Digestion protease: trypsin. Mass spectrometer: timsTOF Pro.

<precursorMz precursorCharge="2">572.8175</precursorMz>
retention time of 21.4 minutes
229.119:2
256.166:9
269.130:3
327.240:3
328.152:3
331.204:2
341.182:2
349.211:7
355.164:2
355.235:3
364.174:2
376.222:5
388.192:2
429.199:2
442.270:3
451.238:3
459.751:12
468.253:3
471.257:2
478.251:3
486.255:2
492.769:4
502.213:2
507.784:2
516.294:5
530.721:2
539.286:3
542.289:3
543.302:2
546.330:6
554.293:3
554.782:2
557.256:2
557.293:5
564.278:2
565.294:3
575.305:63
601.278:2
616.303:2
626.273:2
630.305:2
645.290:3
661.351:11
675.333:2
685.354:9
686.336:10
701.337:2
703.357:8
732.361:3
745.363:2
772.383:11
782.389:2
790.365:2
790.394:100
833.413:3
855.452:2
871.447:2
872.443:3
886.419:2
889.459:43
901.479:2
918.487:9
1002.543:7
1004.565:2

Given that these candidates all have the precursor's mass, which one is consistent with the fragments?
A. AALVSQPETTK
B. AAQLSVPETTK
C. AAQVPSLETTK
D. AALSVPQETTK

Best fit: A
b and y ions that find a matching peak: 10 for A, 5 for B, 4 for C and 7 for D.

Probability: 0.99
Fragment annotation:
* 256.166 = b3
* 327.240 = a4
* 328.152 = int. PET
* 331.204 = y3-H2O
* 349.211 = y3
* 355.164 = int. QPE
* 355.235 = b4
* 429.199 = int. PETT
* 442.270 = b5
* 478.251 = y4
* 492.769 = y9-H2O++
* 557.293 = y5-H2O
* 575.305 = y5
* 685.354 = y6-H2O
* 686.336 = y6-NH3
* 703.357 = y6
* 772.383 = y7-H2O
* 790.394 = y7
* 871.447 = y8-H2O
* 872.443 = y8-NH3
* 889.459 = y8
* 1002.543 = y9